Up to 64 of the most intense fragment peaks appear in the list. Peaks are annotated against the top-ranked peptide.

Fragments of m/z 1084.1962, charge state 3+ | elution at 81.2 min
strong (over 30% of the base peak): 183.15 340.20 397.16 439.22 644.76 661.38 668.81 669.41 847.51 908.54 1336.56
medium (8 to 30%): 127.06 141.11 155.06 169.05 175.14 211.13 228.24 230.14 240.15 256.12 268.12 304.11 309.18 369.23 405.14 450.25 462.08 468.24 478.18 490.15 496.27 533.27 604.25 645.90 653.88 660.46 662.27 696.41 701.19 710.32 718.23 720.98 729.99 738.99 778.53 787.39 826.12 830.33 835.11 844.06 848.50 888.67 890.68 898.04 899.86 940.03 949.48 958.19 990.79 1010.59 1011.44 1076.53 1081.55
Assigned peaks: 175.14 y1+; 304.11 y2+; 405.14 y3+; 533.27 y4+; 604.25 y5+; 661.38 y6+; 847.51 y7+; 1010.59 y8+; 1081.55 y9+; 1336.56 y12+; 668.81 y12++; 230.14 b2+; 653.88 b12++; 710.32 b13++; 738.99 b14++; 787.39 b15++; 844.06 b16++; 908.54 b17++; 958.19 b18++; 397.16 b4-H2O+; 778.53 b15-H2O++; 835.11 b16-H2O++; 1076.53 a10+ or b21-H2O++; 662.27 y6+ isotope; 848.50 y7+ isotope
Match: TQNATTRTETDSIGPIEVPASAYWGAQTER - 99%
Mods: none | Molecular formula: C138H216N40O51 | Precursor error: +4.0 ppm | Backbone bonds with an ion: 17 of 29 | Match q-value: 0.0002 | Protein match: Fumarate hydratase class II (fumC, A0ABU5LU46) | Precursor neutral mass: 3249.567 Da | Residues the ladder does not order: T1-Q2, N3-S12, P19-S21

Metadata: The study's record names Rhizobium sp. Leaf68 and Sphingomonas sp. Leaf257. Cell pellets lysed in urea with sonication, reduced, alkylated, trypsin digested, C18 desalted; analysed by nanoUPLC on Orbitrap Fusion Tribrid, 3% ACN/0.1% FA resolubilization. Protease used: trypsin. Data were collected with HCD fragmentation on Orbitrap Fusion. MS2 resolution: low (0.5 m/z tolerance).